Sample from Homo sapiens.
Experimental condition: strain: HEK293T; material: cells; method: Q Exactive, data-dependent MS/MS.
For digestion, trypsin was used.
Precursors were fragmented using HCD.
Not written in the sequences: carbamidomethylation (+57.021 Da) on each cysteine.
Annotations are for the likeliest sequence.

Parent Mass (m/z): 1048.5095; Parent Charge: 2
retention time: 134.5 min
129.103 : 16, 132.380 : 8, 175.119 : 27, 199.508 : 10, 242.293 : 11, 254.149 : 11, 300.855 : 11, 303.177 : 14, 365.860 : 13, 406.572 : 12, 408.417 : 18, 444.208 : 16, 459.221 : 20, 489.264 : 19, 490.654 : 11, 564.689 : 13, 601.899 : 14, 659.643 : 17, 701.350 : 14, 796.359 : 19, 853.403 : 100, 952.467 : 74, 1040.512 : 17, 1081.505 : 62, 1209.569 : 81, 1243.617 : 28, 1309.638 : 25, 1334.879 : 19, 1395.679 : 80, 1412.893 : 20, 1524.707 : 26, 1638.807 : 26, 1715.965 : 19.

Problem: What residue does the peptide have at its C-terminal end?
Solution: R, arginine.

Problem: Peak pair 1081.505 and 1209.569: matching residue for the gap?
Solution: Peak-to-peak difference 128.064; matches glutamine (Q), residue mass 128.059.

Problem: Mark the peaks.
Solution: 175.119 = y(1), 303.177 = y(2), 489.264 = y(3), 796.359 = y(6), 853.403 = y(7), 952.467 = y(8), 1081.505 = y(9), 1209.569 = y(10), 1395.679 = y(12), 1524.707 = y(13), 459.221 = b(4), 701.350 = b(6), 1243.617 = b(11), 444.208 = internal-SQDL

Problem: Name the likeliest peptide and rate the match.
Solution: KSQDLESVQEVGGSYWQR
Probability: 99%
Alternative assignments: none in contention

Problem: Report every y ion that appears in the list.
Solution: y1, y2, y3, y6, y7, y8, y9, y10, y12 and y13.

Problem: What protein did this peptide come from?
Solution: HEAT repeat-containing protein 1 (HEATR1, Q9H583), residues 1189 to 1206.